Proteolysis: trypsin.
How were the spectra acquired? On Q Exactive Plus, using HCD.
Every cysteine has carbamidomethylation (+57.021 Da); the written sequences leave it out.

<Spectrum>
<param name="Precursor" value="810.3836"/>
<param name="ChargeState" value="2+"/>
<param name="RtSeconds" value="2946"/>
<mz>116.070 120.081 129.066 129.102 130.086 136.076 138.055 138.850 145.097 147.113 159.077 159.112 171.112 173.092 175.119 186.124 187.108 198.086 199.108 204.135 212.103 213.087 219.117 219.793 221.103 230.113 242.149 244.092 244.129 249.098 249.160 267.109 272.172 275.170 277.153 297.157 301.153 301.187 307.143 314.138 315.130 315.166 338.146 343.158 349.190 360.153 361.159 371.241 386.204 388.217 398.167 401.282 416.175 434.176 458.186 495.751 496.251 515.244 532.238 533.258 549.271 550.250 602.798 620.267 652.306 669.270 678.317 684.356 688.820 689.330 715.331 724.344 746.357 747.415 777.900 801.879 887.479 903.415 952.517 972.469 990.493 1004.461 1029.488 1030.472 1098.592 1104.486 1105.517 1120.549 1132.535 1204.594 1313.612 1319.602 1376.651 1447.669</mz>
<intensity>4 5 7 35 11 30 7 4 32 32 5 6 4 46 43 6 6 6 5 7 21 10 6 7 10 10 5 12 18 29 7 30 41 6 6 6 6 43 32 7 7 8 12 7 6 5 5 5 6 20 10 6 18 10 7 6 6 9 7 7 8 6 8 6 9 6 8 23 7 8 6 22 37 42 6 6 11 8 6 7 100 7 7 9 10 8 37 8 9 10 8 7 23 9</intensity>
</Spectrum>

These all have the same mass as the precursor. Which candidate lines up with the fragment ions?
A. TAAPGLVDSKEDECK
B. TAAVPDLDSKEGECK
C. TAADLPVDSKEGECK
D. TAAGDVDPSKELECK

D, TAAGDVDPSKELECK.

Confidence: 99%
Peak annotations:
  147.113 y1
  307.143 y2
  549.271 y4
  678.317 y5
  990.493 y8
  495.751 y8++
  1105.517 y9
  1204.594 y10
  602.798 y10++
  1319.602 y11
  1376.651 y12
  688.820 y12++
  1447.669 y13
  724.344 y13++
  173.092 b2
  244.129 b3
  301.153 b4
  416.175 b5
  515.244 b6
  1313.612 b13
  129.102 y1-H2O
  130.086 y1-NH3
  532.238 y4-NH3
  972.469 y8-H2O
  715.331 y13-H2O++
  398.167 b5-H2O
  145.097 a2
  801.879 p-NH3++
  244.092 int. AGD
  315.130 int. AAGD
  684.356 int. PSKELE
  496.251 y8++ M+1